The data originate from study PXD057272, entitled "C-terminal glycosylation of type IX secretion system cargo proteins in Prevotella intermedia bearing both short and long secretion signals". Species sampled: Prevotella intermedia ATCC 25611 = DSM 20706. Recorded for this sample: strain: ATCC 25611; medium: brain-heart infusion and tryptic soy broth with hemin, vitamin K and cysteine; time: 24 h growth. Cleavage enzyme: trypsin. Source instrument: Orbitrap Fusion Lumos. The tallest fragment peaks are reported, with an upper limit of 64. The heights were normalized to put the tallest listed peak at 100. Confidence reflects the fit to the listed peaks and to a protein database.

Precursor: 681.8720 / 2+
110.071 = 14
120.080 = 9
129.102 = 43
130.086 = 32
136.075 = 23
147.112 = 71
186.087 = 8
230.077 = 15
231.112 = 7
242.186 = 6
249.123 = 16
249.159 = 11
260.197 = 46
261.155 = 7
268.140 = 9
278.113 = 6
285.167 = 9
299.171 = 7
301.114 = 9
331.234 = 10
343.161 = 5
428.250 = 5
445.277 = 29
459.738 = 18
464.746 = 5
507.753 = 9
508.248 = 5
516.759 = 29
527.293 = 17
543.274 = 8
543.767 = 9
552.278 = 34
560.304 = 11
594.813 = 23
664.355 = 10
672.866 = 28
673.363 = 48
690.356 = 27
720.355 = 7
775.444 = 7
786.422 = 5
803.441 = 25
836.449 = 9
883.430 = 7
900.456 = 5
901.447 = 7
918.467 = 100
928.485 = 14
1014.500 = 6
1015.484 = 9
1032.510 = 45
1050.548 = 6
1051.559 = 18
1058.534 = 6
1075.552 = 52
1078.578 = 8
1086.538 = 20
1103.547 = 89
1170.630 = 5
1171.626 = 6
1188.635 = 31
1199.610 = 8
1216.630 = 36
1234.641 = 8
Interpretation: QRIEYIDNALK
Confidence: 0.99
Error: -0.6 ppm
Explained intensity: 83%
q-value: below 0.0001
Observed mass: 1361.729 Da
Stretches of unproven order: Q1-R2, I3-E4
Ions assigned:
110.071 = 14 <?>
120.080 = 9 <?>
129.102 = 43 <y(1)-18>
130.086 = 32 <y(1)-17>
136.075 = 23 <Imm-Y>
147.112 = 71 <y(1)>
186.087 = 8 <internal-NA>
230.077 = 15 <internal-DN>
231.112 = 7 <?>
242.186 = 6 <y(2)-18>
249.123 = 16 <?>
249.159 = 11 <?>
260.197 = 46 <y(2)>
261.155 = 7 <?>
268.140 = 9 <b(2)-17>
278.113 = 6 <?>
285.167 = 9 <b(2)>
299.171 = 7 <internal-NAL>
301.114 = 9 <internal-DNA>
331.234 = 10 <y(3)>
343.161 = 5 <internal-IDN>
428.250 = 5 <y(4)-17>
445.277 = 29 <y(4)>
459.738 = 18 <b(7)(2+)>
464.746 = 5 <?>
507.753 = 9 <b(8)-18(2+)>
508.248 = 5 <b(8)-17(2+)>
516.759 = 29 <b(8)(2+)>
527.293 = 17 <b(4)>
543.274 = 8 <y(5)-17>
543.767 = 9 <b(9)-17(2+)>
552.278 = 34 <b(9)(2+)>
560.304 = 11 <y(5)>
594.813 = 23 <?>
664.355 = 10 <?>
672.866 = 28 <p-18(2+)>
673.363 = 48 <p-17(2+)>
690.356 = 27 <b(5)>
720.355 = 7 <?>
775.444 = 7 <a(6)>
786.422 = 5 <?>
803.441 = 25 <b(6)>
836.449 = 9 <y(7)>
883.430 = 7 <?>
900.456 = 5 <b(7)-18>
901.447 = 7 <b(7)-17>
918.467 = 100 <b(7)>
928.485 = 14 <?>
1014.500 = 6 <b(8)-18>
1015.484 = 9 <b(8)-17>
1032.510 = 45 <b(8)>
1050.548 = 6 <?>
1051.559 = 18 <?>
1058.534 = 6 <?>
1075.552 = 52 <a(9)>
1078.578 = 8 <y(9)>
1086.538 = 20 <?>
1103.547 = 89 <b(9)>
1170.630 = 5 <?>
1171.626 = 6 <?>
1188.635 = 31 <a(10)>
1199.610 = 8 <b(10)-17>
1216.630 = 36 <b(10)>
1234.641 = 8 <?>